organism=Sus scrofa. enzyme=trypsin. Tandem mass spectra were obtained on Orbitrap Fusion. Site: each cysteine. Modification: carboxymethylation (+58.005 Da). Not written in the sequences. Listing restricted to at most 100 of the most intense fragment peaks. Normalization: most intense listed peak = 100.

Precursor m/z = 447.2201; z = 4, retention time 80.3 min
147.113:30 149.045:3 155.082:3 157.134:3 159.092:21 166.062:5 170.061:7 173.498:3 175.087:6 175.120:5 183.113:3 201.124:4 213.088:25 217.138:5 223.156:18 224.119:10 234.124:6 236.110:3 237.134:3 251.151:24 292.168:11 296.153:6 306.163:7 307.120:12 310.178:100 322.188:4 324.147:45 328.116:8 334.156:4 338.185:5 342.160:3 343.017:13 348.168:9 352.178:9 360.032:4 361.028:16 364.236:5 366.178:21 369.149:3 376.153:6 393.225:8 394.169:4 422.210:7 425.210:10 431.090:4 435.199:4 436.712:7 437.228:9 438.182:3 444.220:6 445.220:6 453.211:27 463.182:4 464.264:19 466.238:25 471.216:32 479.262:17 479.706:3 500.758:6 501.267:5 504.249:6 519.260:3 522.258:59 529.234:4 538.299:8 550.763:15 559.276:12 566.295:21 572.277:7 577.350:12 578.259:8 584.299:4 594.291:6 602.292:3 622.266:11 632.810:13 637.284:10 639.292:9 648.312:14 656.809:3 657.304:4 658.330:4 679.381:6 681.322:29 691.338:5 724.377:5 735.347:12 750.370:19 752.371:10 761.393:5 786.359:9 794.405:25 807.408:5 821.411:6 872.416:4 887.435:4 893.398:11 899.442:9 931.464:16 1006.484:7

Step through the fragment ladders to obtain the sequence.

Given a precursor m/z of 447.2201 and a charge of 4+, the neutral mass equals 1784.851 Da.

y series, read from the C-terminus, starting from water plus a proton (19.018):
y1 147.113: +128.095 = K
y2 310.178: +163.065 = Y
y3 425.210: +115.032 = D
y4 522.258: +97.048 = P
y5 637.284: +115.026 = D
y6 750.370: +113.086 = L/I
y7 887.435: +137.065 = H
The gap from the last y ion to the whole peptide (MH+) is 898.42, which corresponds to a gap, not read here

b-ion series, N-terminus onward, starting at 1.007 (a proton):
b2 334.156: +333.149 = tentatively F + W, order unknown
b3 471.216: +137.060 = H
b4 584.299: +113.083 = L/I
b6 786.359: +202.060 = tentatively A + M, or D + S, order unknown
b7 899.442: +113.083 = L/I

The steps fix <333.149>HL<202.060>LHLDPDYK, where a mass stands for residues that they leave open. I and L are not distinguished.

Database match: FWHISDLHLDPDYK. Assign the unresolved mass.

FW weighs 333.148, for the gap of 333.149.
SD weighs 202.059, for the gap of 202.060.
The whole peptide comes to 1784.852 Da, against 1784.851 measured.

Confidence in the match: 99%
Matched peaks: 147.113: y1, 310.178: y2, 425.210: y3, 522.258: y4, 637.284: y5, 750.370: y6, 887.435: y7, 444.220: y7^2, 500.758: y8^2, 658.330: y11^2, 334.156: b2, 471.216: b3, 236.110: b3^2, 584.299: b4, 786.359: b6, 899.442: b7, 632.810: b10^2, 422.210: b10^3, 292.168: y2-H2O, 504.249: y4-H2O, 453.211: b3-H2O, 566.295: b4-H2O, 306.163: a2, 328.116: DPD internal, 338.185: HIS internal, 364.236: LHL internal, 366.178: DLH internal, 376.153: PDY internal, 437.228: WHI internal, 479.262: DLHL internal, 159.092: imm W
Apparently also in the isolation window: VHDPAGALLAAFR, charge 3, m/z 446.58; its peaks: 175.120: y1, 237.134: b2, 322.188: y2, 393.225: y3, 464.264: y4, 577.350: y5, 648.312: b7, 761.393: b8